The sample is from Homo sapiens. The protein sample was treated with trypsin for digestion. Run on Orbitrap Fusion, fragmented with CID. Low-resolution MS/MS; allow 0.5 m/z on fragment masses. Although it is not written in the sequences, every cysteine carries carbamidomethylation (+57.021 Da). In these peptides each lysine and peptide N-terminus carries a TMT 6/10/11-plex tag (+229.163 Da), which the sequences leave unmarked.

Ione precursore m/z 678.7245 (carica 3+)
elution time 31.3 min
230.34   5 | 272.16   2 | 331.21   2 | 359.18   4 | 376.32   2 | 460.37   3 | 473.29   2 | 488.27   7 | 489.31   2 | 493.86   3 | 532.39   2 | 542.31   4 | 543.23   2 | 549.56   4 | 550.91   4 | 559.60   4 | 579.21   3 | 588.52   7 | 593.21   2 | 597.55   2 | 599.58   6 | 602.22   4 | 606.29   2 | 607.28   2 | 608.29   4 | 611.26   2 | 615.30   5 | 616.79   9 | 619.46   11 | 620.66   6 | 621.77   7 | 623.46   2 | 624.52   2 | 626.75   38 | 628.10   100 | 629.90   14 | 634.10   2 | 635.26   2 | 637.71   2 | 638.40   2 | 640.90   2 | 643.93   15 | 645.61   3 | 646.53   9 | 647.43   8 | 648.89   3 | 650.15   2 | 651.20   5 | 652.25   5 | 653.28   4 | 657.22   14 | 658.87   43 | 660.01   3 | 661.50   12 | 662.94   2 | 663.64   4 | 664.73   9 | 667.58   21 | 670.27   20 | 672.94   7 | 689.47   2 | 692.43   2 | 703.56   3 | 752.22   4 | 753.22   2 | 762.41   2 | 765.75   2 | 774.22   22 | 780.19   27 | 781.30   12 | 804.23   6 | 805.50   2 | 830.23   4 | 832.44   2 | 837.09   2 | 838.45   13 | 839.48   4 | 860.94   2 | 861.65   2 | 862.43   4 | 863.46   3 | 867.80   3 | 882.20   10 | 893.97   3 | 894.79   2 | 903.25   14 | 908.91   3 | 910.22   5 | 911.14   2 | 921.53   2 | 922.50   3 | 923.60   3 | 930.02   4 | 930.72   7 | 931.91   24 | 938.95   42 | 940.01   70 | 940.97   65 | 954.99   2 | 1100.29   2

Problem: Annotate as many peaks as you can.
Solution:
y2 +PR 272.16
y5++ +NKK 550.91
y6++ +P 599.58
y7++ +G 628.10
y9++ +YE 774.22
y10++ +E 838.45
b1 +E 359.18
b2 +E 488.27
b3 +Y 651.20
b4 +E 780.19
b8++ 703.56
b9++ +K 882.20
b10++ +P 930.72
b2 isotope 489.31
b4 isotope 781.30

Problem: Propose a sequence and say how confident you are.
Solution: EEYEGPNKKPR
Estimated probability: 99%

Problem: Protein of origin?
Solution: Splicing factor, proline- and glutamine-rich (SFPQ, P23246), residues 696 to 706.

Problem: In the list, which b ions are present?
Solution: b1, b2, b3, b4, b8, b9 and b10.

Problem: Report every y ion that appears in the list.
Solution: y2, y5, y6, y7, y9 and y10.

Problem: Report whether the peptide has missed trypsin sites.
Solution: The count is 1, after K8.